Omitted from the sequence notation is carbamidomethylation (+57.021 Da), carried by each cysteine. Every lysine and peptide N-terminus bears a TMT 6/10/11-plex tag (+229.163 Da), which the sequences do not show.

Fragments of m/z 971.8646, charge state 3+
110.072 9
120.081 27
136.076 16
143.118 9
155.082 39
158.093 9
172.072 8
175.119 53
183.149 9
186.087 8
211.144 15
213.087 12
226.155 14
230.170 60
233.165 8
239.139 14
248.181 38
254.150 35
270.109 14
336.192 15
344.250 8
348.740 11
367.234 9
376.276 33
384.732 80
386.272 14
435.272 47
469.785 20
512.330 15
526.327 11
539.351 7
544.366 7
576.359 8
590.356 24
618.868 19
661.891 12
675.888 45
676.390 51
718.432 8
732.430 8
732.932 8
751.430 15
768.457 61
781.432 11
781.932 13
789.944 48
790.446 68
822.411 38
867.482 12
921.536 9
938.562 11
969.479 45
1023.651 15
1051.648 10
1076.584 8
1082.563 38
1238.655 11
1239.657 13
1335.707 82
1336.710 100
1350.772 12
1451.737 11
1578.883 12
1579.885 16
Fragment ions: y1 = 175.12, y3 = 435.27, y7 = 822.41, y8 = 969.48, y9 = 1082.56, y11 = 1238.66, y12 = 1335.71, b1 = 386.27, b5 = 768.46, b5 2+ = 384.73, b7 = 938.56, b7 2+ = 469.79, b8 = 1051.65, b8 2+ = 526.33, b9 2+ = 590.36, b10 2+ = 618.87, b11 = 1350.77, b11 2+ = 675.89, b12 2+ = 732.43, b13 = 1578.88, b13 2+ = 789.94, y1-NH3 = 158.09, b3-NH3 = 539.35, b5-NH3 = 751.43, b7-NH3 = 921.54, b13-NH3 2+ = 781.43, a8 = 1023.65, int(GP) = 155.08, int(GN) = 172.07, int(QG) = 186.09, int(PD) = 213.09, int(PGV) = 254.15, int(GPD) = 270.11, int(PGVL) = 367.23, imm. F = 120.08, intact tag = 230.17, b11 2+ iso1 = 676.39, b12 2+ iso1 = 732.93, b13-NH3 2+ iso1 = 781.93, b13 2+ iso1 = 790.45, y11 iso1 = 1239.66, y12 iso1 = 1336.71, b13 iso1 = 1579.89
Assignment: RLGPDIGLQGNIDPGVLFGSQDFIR - very high, 99%
Modified residues: only the fixed ones; Error: +0.3 ppm; Explained intensity: 81%; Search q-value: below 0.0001; Protein: Uroporphyrinogen decarboxylase (hemE, P16891); Protein positions: 280-304; Precursor neutral mass: 2912.572 Da; Order taken from the database: L2-D5, I6-G7, G15-V16, G19-D22, F23-I24

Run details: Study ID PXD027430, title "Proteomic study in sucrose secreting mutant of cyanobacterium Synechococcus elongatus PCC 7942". This one is from Synechococcus elongatus PCC 7942 = FACHB-805. Recorded for this sample: strain: PCC 7942. Proteolytic enzyme: trypsin. Acquisition was done on Q Exactive HF.